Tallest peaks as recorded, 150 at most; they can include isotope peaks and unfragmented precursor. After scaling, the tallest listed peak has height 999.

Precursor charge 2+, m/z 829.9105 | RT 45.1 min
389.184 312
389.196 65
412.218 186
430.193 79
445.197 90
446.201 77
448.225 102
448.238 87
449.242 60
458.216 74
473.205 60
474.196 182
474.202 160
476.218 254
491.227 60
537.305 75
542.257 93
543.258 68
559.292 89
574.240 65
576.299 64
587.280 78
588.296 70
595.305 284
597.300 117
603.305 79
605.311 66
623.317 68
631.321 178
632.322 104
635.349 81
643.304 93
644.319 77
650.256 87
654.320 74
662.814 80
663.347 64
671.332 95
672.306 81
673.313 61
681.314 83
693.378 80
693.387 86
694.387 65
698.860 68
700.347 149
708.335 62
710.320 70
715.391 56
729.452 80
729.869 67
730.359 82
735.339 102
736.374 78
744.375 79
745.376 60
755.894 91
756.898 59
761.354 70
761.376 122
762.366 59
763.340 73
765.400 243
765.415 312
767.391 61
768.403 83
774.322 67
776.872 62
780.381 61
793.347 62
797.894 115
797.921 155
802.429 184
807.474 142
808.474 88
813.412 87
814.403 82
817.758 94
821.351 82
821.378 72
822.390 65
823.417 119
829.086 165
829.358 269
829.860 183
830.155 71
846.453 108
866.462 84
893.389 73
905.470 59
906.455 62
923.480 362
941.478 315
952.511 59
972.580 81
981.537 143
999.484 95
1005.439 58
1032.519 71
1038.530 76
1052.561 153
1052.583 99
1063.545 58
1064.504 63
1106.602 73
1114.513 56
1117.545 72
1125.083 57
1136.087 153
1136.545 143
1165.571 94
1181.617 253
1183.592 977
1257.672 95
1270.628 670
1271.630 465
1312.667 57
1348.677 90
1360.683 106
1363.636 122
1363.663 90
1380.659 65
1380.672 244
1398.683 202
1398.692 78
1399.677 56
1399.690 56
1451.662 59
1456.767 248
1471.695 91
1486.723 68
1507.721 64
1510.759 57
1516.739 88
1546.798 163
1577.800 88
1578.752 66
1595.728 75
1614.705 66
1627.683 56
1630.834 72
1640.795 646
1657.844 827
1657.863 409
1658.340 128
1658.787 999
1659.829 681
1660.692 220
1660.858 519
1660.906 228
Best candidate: M[+15.9949]LQSPYGTGIFLC[+57.0215]R
Chance of being right: 99%
Modified residues: oxidation on M1 and carbamidomethylation on C13
Theoretical neutral mass: 1657.7956 Da
Precursor error: +6.5 ppm
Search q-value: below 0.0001
Precursor neutral mass: 1657.806 Da
Order not fixed by the main ion series: M1-L2, P5-Y6, G9-I10, L12-R14
Identified fragments: 448.238 [y3 +LC[+57.0215]R], 595.305 [y4 +F], 765.400 [y6 +GI], 866.462 [y7 +T], 923.480 [y8 +G], 1183.592 [y10 +PY], 1270.628 [y11 +S], 1398.683 [y12 +Q], 389.184 [b3 +M[+15.9949]LQ], 476.218 [b4 +S], 793.347 [b7 +PYG], 1064.504 [b10 +TGI], 905.470 [y8-H2O], 906.455 [y8-NH3], 1165.571 [y10-H2O], 1380.672 [y12-H2O], 412.218 [b4-CH4SO], 458.216 [b4-H2O], 448.225 [a4], 1271.630 [y11 M+1], 1399.677 [y12 M+1], 1399.690 [y12 M+1]

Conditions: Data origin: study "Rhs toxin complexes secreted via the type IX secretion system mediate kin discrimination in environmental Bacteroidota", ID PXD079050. Source organism: Chryseobacterium nematophagum. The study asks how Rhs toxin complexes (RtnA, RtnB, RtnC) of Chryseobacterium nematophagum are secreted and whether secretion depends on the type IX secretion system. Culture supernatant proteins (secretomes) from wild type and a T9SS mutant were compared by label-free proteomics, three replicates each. Sample details: material: culture supernatant (secreted proteins); time: overnight culture; extract: TCA precipitation. For digestion, trypsin was used. The measurements were made on timsTOF HT.